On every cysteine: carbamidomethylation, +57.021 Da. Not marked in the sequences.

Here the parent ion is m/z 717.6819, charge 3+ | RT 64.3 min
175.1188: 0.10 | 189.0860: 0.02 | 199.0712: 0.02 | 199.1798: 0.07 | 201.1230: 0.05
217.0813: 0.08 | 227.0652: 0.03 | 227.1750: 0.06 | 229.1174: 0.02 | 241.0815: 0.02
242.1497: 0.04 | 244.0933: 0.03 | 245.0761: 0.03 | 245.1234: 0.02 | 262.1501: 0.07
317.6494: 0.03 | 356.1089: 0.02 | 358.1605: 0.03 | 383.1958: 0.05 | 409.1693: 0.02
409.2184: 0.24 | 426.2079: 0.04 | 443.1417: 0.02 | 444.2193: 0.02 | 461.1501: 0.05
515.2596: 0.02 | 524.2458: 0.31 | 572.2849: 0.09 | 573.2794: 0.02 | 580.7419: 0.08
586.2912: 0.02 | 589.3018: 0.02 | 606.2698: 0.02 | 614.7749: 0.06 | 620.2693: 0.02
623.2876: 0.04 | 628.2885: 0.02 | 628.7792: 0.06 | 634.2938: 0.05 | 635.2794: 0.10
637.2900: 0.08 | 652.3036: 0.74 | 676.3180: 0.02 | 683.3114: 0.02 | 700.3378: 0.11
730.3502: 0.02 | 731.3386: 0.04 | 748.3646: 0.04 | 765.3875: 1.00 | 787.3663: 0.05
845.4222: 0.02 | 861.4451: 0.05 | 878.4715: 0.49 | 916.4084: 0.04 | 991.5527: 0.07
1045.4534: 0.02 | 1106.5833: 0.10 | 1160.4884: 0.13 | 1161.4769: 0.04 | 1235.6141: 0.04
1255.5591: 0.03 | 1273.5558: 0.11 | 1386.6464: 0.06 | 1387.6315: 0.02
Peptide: GGSK[GG]QQSEEDLLLQDFSR
Certainty: almost certain
Chemical formula: C89H143N27O35
Theoretical neutral mass: 2150.0240 Da
Matched intensity: 91%
Backbone bonds with an ion: 13 of 17
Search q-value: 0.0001
Source protein: Translocon-associated protein subunit gamma (Ssr3, Q9DCF9)
Protein's organism: Mus musculus
Precursor neutral mass: 2150.024 Da
Assigned peaks:
175.1188: y1
189.0860: SE-28 internal
199.0712: SE-18 internal
199.1798: LL-28 internal
201.1230: DL-28 internal
217.0813: SE internal
227.0652: ED-18 internal
227.1750: LL internal
229.1174: DL internal
242.1497: LQ internal
244.0933: QD internal
245.0761: ED internal
245.1234: y2-17
262.1501: y2
317.6494: y5-18^2+
358.1605: EDL internal
383.1958: y6^2+
409.2184: y3
426.2079: b4-18
444.2193: b4
461.1501: SEED internal
515.2596: GSK[GG]Q internal
524.2458: y4
580.7419: b10^2+
586.2912: SK[GG]QQ internal
628.7792: b11-17^2+
634.2938: y5-18
635.2794: y5-17
637.2900: b11^2+
652.3036: y5
683.3114: b6-17
700.3378: b6
748.3646: y6-17
765.3875: y6
787.3663: b7
861.4451: y7-17
878.4715: y7
916.4084: b8
991.5527: y8
1045.4534: b9
1106.5833: y9
1160.4884: b10
1235.6141: y10
1255.5591: b11-18
1273.5558: b11
1386.6464: b12

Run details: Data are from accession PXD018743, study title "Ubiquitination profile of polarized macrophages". The sample derives from Mus musculus. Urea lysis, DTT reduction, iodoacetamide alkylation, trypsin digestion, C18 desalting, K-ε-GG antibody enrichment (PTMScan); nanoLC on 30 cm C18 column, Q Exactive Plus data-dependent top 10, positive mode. Sample details: material: macrophages; treatment: interleukin-4; extract: K-ε-GG ubiquitin remnant peptide enrichment. Enzymatic digestion was performed using trypsin. Fragmentation mode: HCD.